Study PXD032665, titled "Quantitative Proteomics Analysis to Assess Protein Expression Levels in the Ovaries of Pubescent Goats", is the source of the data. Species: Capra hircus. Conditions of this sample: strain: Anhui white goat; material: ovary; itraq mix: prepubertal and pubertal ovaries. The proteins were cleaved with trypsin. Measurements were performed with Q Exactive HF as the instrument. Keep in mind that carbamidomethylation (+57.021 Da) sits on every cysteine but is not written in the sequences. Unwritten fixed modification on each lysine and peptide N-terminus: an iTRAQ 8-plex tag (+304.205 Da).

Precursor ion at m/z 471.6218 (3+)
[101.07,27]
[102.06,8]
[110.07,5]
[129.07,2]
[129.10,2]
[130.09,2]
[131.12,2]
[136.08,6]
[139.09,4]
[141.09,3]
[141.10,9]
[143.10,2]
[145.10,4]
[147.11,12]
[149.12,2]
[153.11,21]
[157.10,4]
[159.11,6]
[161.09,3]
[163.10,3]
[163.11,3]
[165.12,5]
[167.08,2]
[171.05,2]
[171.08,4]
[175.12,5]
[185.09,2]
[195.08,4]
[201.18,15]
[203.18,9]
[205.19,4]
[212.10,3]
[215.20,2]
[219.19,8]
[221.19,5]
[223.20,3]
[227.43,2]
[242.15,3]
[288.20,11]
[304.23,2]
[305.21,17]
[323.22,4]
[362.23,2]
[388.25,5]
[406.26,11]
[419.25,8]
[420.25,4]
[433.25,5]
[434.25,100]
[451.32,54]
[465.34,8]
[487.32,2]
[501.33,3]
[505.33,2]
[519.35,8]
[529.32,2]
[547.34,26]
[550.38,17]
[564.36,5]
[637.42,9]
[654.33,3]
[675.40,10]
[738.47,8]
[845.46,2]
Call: EIQTSVK [0.98]
Calculated monoisotopic mass: 1411.8496 Da; Error: -4.3 ppm; Bonds covered: 6 of 6; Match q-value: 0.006; Measured neutral mass: 1411.844 Da
Interpreted peaks: 451.32 = y(1), 550.38 = y(2), 637.42 = y(3), 738.47 = y(4), 434.25 = b(1), 547.34 = b(2), 675.40 = b(3), 529.32 = b(2)-18, 845.46 = b(5)-18, 406.26 = a(1), 519.35 = a(2), 242.15 = int IQ, 101.07 = imm(Q), 102.06 = imm(E), 305.21 = tag ion